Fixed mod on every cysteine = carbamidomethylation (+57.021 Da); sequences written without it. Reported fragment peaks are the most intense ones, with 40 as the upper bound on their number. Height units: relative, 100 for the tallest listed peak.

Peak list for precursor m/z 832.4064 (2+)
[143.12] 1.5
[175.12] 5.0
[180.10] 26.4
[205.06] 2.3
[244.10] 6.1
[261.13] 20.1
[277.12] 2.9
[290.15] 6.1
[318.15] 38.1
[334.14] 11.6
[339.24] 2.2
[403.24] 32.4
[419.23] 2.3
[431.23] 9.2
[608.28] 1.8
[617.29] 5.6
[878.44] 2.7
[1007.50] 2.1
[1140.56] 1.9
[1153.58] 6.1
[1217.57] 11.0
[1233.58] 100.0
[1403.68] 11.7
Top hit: IM[Oxidation]GIPEEEQM[Dioxidation]GLLR
How sure: 0.35
Neutral mass: 1662.798 Da
Assignments: 175.12 [y1 +R] | 878.44 [y7] | 1007.50 [y8 +E] | 1233.58 [y10 +PE] | 617.29 [y10^2] | 1403.68 [y12 +GI] | 261.13 [b2 +IM[Oxidation]] | 318.15 [b3 +G] | 431.23 [b4 +I] | 608.28 [y10-H2O^2] | 290.15 [a3] | 403.24 [a4] | 205.06 [internal M[Oxidation]G] | 334.14 [internal M[Dioxidation]GL]

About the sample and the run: The biological source of the sample is Homo sapiens. The protease used was trypsin. Spectra were recorded on Q Exactive HF using HCD fragmentation.